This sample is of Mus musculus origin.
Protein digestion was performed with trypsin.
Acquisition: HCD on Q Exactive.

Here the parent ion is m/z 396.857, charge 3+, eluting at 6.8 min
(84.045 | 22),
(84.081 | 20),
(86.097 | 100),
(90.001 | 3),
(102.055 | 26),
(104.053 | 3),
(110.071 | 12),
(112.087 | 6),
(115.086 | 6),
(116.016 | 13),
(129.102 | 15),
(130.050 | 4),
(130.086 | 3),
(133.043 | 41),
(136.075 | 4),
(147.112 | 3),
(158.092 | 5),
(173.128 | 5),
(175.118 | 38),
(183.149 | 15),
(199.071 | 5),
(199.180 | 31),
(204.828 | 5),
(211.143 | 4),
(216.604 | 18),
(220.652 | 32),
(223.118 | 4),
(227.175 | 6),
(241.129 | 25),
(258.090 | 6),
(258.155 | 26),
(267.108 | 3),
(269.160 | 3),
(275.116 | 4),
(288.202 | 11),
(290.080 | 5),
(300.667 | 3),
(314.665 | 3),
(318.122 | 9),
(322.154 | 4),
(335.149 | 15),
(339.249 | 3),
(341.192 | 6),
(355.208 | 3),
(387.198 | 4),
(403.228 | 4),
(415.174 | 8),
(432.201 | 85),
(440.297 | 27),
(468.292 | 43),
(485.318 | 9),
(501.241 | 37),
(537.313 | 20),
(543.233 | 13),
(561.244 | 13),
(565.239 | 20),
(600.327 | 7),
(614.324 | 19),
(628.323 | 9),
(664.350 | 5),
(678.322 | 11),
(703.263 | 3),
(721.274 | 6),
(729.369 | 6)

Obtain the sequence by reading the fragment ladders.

A neutral mass of 1187.549 Da follows from the precursor at m/z 396.857 with charge 3+.

y fragments, read from the C-terminus, starting with one water and one proton (19.018):
y1 175.118: +156.100 = R
y2 335.149: +160.031 = C(+57.02)
y3 432.201: +97.052 = P
y4 561.244: +129.043 = E
y5 721.274: +160.030 = C(+57.02)
Delta (MH+ - last y): 467.28 = an unread stretch

b series, N-terminal end first, starting from the mass of a proton (1.007):
b2 258.155: +257.148 = a gap, perhaps E + K, or R + T
b3 355.208: +97.053 = P
b4 468.292: +113.084 = L/I
b5 628.323: +160.031 = C(+57.02)

From these steps alone: [257.148 Da]PLC(cam)EPC(cam)R. Leu and Ile weigh the same, so both are written L.

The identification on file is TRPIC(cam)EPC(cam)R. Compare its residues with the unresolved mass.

TR weighs 257.149, for the gap of 257.148.
The whole peptide comes to 1187.554 Da, against 1187.549 measured.

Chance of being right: 99%
Fragment annotation: 86.097 (imm. L/I), 432.201 (y3), 468.292 (b4), 133.043 (imm. C(cam)), 175.118 (y1), 440.297 (a4), 258.155 (b2), 102.055 (imm. E), 241.129 (b2-NH3), 84.045 (imm. E-H2O), 216.604 (y3 2+), 335.149 (y2), 183.149 (int. PI-CO), 561.244 (y4), 543.233 (y4-H2O), 628.323 (b5), 318.122 (y2-NH3), 415.174 (y3-NH3), 600.327 (a5), 258.090 (int. PC(cam)), 112.087 (imm. R-NH3), 721.274 (y5), 290.080 (int. C(cam)E), 158.092 (y1-NH3), 211.143 (int. PI), 355.208 (b3), 314.665 (b5 2+), 703.263 (y5-H2O)